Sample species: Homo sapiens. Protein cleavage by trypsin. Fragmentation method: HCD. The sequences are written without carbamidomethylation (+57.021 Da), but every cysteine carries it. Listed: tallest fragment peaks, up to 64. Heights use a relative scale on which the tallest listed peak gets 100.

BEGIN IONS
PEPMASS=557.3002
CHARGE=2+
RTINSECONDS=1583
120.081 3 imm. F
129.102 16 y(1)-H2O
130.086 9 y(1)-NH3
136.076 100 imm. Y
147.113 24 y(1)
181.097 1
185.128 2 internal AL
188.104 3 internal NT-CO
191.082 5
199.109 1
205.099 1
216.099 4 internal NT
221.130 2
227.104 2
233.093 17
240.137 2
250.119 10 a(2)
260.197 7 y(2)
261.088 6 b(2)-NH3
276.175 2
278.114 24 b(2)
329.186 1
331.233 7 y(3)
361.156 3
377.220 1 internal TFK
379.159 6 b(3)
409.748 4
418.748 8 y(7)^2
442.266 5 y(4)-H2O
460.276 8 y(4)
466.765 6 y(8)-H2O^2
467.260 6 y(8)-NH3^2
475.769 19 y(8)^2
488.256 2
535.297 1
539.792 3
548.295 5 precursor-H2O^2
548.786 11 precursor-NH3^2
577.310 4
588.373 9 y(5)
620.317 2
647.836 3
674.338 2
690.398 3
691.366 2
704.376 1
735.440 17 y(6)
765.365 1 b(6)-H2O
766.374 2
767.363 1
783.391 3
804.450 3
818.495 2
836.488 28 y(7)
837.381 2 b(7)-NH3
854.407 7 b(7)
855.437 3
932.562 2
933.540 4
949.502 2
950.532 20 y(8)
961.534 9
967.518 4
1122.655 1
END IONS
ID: YNTFKEALK
Probability correct: 0.99
Lower-ranked matches: none
Mods: none | Formula: C52H80N12O15 | Calculated mass: 1112.5866 Da | Bonds covered: 8 of 8 | Protein: Carbonic anhydrase 3 (CA3, P07451) | Stretches of unproven order: none